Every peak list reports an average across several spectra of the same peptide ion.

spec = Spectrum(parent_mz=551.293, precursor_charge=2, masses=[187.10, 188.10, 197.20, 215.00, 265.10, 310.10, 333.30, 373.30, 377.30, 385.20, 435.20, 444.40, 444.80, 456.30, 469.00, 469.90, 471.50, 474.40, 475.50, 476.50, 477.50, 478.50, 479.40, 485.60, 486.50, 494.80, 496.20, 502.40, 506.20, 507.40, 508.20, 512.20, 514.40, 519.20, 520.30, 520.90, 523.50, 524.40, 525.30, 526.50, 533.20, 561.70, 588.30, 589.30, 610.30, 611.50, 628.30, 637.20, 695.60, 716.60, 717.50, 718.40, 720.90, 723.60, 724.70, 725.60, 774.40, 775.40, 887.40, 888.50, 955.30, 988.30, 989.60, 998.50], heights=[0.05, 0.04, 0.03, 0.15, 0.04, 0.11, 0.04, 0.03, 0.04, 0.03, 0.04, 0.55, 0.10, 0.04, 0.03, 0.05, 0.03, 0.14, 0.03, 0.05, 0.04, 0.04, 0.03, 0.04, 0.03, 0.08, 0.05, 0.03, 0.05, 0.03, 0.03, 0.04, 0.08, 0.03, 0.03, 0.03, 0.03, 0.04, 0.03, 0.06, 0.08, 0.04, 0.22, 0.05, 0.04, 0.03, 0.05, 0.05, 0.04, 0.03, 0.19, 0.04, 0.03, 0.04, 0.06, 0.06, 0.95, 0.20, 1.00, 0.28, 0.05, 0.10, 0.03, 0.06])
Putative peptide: ITIGENPTEK
Match confidence: 99%
Chemical formula: C47H80N12O18
Theoretical neutral mass: 1100.5714 Da
Share of listed intensity explained: 72%
Protein: C-1-tetrahydrofolate synthase, cytoplasmic (SPBC839.16, Q8WZJ7)
Marked peaks:
  887.40 y8
  774.40 y7
  444.40 y8++
  888.50 y8 isotope
  588.30 y5
  775.40 y7 isotope
  717.50 y6
  215.00 b2
  474.40 y4
  310.10 b3-H2O
  988.30 y9
  514.40 b5
  187.10 a2
  496.20 b5-H2O
  628.30 b6
  589.30 y5 isotope
  610.30 b6-H2O
  377.30 y3
  718.40 y6 isotope
  456.30 y4-H2O
  475.50 y4 isotope
  197.20 b2-H2O
  385.20 b4

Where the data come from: In terms of species, the sample is from Schizosaccharomyces pombe. The fragments were produced by CID. The fragment scans are low resolution (about ±0.5 m/z).